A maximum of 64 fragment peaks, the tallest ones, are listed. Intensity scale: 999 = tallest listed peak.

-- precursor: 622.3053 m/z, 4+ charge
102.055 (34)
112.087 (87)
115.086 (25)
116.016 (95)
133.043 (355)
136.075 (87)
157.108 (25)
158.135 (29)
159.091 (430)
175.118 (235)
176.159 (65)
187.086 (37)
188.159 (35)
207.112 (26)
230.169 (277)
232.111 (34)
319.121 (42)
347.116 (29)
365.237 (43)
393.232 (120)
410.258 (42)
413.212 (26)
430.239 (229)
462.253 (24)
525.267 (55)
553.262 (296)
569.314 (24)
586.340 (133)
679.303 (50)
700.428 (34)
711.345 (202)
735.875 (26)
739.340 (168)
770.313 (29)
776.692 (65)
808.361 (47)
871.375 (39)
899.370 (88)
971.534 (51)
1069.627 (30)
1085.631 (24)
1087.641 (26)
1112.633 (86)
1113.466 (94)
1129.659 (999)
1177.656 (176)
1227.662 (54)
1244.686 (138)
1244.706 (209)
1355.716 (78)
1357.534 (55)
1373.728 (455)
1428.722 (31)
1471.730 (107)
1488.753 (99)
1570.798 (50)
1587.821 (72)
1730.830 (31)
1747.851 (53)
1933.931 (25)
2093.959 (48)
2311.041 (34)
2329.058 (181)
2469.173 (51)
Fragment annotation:
102.055	immonium E
112.087	immonium R-NH3
133.043	immonium C(cam)
136.075	immonium Y
157.108	y1-H2O
159.091	immonium W
175.118	y1
207.112	y4-NH3^2
230.169	cleaved tag
319.121	internal C[+57.0215]W-CO
347.116	internal C[+57.0215]W
365.237	a1
393.232	b1
413.212	y4-NH3
430.239	y4
525.267	a2
553.262	b2
569.314	y5-NH3
586.340	y5
700.428	internal GK[+229.1629]ER
711.345	a3
735.875	y11-H2O^2
739.340	b3
871.375	a4
899.370	b4
1112.633	y8-NH3
1113.466	b6
1129.659	y8
1227.662	y9-NH3
1244.686	y9
1355.716	y10-H2O
1357.534	b8
1373.728	y10
1471.730	y11-NH3
1488.753	y11
1570.798	y12-NH3
1587.821	y12
1730.830	y13-NH3
1747.851	y13
1933.931	y14
2093.959	y15
Sequences that fit:
1. [+229.1629]-YC[+57.0215]WC[+57.0215]VDEDGK[+229.1629]ERPGTR [very strong]
Mods: a TMT 6/10/11-plex tag on the N-terminus, carbamidomethylation on C2, carbamidomethylation on C4 and a TMT 6/10/11-plex tag on K10; Formula: C100[13C]8H166N28[15N]2O33S2; Bond coverage: 11 of 15; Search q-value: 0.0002; From protein: Thyroglobulin type-1 domain-containing protein (NEMVEDRAFT_v1g107549, A7S7C2); Neutral mass: 2485.192 Da; Order not fixed by the main ion series: G9-E11, P13-T15

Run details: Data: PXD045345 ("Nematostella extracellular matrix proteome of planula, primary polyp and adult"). Organism: Nematostella vectensis. Enzymatic digestion was performed using trypsin. The spectra were recorded on Q Exactive.